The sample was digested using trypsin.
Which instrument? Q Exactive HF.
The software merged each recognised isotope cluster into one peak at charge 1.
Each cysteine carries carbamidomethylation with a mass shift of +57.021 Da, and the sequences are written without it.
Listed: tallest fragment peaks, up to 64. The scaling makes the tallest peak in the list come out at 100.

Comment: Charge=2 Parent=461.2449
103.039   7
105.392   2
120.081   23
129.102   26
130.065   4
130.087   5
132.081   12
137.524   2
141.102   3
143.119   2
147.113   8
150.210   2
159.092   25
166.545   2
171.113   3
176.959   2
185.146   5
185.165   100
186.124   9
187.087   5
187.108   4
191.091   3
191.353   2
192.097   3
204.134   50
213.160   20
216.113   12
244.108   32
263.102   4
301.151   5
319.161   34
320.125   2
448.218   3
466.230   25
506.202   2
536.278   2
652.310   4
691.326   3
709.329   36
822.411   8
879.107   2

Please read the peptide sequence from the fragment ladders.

The precursor ion at m/z 461.2449 carries charge 2+, so its neutral mass is 920.475 Da.

y fragments, read from the C-terminus, starting with one water and one proton (19.018):
y1 147.113: +128.095 = K
y2 204.134: +57.021 = G
y3 319.161: +115.027 = D
y4 466.230: +147.069 = F
y5 652.310: +186.080 = W
y6 709.329: +57.019 = G
y7 822.411: +113.082 = L/I
Interval from the last y ion to the full peptide (MH+): 99.07 = V

VLGWFDGK matches; calculated mass 920.476 Da. The ladders do not distinguish L from I.

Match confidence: 99%
Fragment ions: {"120.08": "immonium F", "129.10": "y1-18", "130.09": "y1-17", "143.12": "int(LG-28)", "147.11": "y1", "159.09": "immonium W", "171.11": "int(LG)", "185.17": "a2", "186.12": "y2-18", "187.11": "y2-17", "204.13": "y2", "213.16": "b2", "216.11": "int(GW-28)", "244.11": "int(GW)", "263.10": "int(FD)", "301.15": "y3-18", "319.16": "y3", "320.13": "int(FDG)", "448.22": "y4-18", "466.23": "y4", "506.20": "int(GWFD)", "652.31": "y5", "691.33": "y6-18", "709.33": "y6", "822.41": "y7"}